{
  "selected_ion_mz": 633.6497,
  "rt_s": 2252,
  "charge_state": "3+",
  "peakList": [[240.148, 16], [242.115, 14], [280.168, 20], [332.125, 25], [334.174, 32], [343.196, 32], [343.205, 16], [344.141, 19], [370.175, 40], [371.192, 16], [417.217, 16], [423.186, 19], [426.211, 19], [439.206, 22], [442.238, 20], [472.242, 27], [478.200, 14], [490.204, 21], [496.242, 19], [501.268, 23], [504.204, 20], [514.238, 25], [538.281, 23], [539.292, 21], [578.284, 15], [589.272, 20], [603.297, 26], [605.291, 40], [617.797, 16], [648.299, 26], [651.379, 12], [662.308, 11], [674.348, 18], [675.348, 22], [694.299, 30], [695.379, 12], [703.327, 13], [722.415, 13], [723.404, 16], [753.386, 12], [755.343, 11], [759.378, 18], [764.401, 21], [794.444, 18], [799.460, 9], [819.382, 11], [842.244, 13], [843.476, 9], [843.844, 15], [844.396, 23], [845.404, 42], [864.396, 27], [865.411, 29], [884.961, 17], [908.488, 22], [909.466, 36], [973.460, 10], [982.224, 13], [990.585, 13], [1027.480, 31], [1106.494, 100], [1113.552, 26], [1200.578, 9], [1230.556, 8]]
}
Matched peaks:
  538.281 y4
  651.379 y5
  722.415 y6
  908.488 y8
  490.204 b4
  603.297 b5
  844.396 b8
  496.242 b9++
  1106.494 b10
  589.272 b11++
  240.148 b2-CH4SO
  344.141 b3-NH3
  426.211 b4-CH4SO
  973.460 b9-H2O
  1230.556 b12-H2O
  242.115 internal PSG
Plausible peptides:
  M[+15.9949]RGELPSGFDAAIVEYK (99%)
Precursor mass error: +1.5 ppm; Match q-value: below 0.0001; Protein: Transketolase (tkt, Q57BF3); Position in protein: 326-342; Precursor neutral mass: 1897.927 Da

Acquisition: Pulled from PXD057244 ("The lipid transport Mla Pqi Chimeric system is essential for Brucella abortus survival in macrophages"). The specimen is from Brucella abortus. Recorded for this sample: material: cell lysate; extract: Strep-tag affinity pull-down of MpcA (MagStrep XT beads). Protein cleavage by trypsin. Instrument | timsTOF Pro.